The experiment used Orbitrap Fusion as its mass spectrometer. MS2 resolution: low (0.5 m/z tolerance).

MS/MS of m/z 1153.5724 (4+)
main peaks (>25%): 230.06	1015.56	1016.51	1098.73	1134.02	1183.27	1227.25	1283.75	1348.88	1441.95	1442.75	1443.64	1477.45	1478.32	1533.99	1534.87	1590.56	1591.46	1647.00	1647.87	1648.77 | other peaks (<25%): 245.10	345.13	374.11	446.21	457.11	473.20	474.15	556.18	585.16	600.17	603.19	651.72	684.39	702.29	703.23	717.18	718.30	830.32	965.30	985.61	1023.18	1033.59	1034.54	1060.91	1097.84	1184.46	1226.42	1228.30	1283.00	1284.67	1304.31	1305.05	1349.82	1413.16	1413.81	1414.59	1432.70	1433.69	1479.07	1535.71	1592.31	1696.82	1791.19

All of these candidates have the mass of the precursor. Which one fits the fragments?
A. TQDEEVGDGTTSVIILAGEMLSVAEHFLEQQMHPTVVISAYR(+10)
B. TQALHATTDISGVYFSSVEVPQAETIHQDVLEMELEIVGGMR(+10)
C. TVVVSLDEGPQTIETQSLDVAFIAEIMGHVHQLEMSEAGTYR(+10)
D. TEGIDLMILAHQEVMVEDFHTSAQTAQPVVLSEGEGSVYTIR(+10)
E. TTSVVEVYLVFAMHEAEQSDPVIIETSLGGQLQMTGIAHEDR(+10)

A
Totals of matched b and y ions: 29 for A, 4 for B, 4 for C, 5 for D and 3 for E.

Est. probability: 99%
Interpreted peaks: [(230.06, "b2"), (345.13, "b3"), (446.21, "a4"), (457.11, "b4-NH3"), (474.15, "b4"), (585.16, "b5-H2O"), (603.19, "b5"), (702.29, "b6"), (718.30, "y6"), (1015.56, "y9"), (1016.51, "y9 M+1"), (1023.18, "y27 3+"), (1033.59, "y17 2+"), (1060.91, "y28 3+"), (1134.02, "y19 2+"), (1183.27, "y20 2+"), (1283.00, "y22 2+"), (1283.75, "y11"), (1284.67, "y11 M+1"), (1304.31, "y36 3+"), (1348.88, "y23 2+"), (1413.16, "y24 2+"), (1432.70, "b14 or y25-H2O 2+"), (1441.95, "y25 2+"), (1477.45, "y26 2+"), (1533.99, "y27 2+"), (1590.56, "y28 2+"), (1647.00, "y29 2+"), (1696.82, "y30 2+")]